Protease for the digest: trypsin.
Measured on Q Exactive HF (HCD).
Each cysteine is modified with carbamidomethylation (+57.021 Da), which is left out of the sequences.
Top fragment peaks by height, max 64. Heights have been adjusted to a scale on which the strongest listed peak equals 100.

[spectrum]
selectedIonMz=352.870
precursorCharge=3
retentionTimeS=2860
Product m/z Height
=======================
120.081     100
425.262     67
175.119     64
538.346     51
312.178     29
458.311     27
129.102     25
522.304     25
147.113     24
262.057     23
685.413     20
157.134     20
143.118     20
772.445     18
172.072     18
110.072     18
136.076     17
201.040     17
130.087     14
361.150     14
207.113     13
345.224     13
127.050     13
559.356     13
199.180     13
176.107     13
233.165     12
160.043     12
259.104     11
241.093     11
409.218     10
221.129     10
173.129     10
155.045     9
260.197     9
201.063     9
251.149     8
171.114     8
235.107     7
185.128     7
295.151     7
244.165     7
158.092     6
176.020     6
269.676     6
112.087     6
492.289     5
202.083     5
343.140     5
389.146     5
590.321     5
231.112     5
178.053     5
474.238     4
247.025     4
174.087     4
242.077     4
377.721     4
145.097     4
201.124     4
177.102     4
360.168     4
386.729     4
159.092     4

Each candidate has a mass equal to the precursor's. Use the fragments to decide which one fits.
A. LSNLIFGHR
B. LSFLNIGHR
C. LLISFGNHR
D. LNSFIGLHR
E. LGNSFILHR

Answer: E

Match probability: 99%
Assignments: 110.072 (immonium H), 112.087 (immonium R-NH3), 120.081 (immonium F), 143.118 (a2), 158.092 (y1-NH3), 171.114 (b2), 172.072 (int GN), 174.087 (int NS-CO), 175.119 (y1), 202.083 (int NS), 207.113 (int SF-CO), 235.107 (int SF), 241.093 (int GNS-H2O), 251.149 (int LH), 259.104 (int GNS), 269.676 (y4^2), 295.151 (y2-NH3), 312.178 (y2), 377.721 (y6-H2O^2), 386.729 (y6^2), 425.262 (y3), 538.346 (y4), 685.413 (y5), 772.445 (y6)